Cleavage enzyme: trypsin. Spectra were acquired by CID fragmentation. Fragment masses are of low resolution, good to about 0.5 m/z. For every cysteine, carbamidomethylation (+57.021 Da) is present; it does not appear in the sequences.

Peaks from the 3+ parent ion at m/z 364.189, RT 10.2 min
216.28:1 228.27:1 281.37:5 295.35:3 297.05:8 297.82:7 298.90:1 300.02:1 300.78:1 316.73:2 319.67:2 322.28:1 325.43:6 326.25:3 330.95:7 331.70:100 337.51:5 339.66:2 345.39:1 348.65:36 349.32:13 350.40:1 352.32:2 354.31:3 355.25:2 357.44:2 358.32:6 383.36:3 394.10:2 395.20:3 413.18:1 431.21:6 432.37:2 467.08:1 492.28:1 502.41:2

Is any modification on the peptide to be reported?
Yes, report phosphorylation on S3.

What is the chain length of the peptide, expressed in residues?
Number of residues: 10.

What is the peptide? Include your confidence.
RAS[Phospho]PPAAGKR (confidence 99%)

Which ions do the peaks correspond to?
295.35 b5++, 297.05 b3-H3PO4, 331.70 precursor-H3PO4+++, 348.65 y7++, 383.36 y8-H3PO4++, 395.20 b3, 431.21 y4, 502.41 y5

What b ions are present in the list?
b3 and b5.

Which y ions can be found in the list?
y4, y5 and y7.

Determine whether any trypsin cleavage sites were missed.
2 altogether: after R1 and K9.

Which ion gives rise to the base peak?
The peak at m/z 331.70 is precursor-H3PO4+++: the whole peptide after loss of phosphoric acid.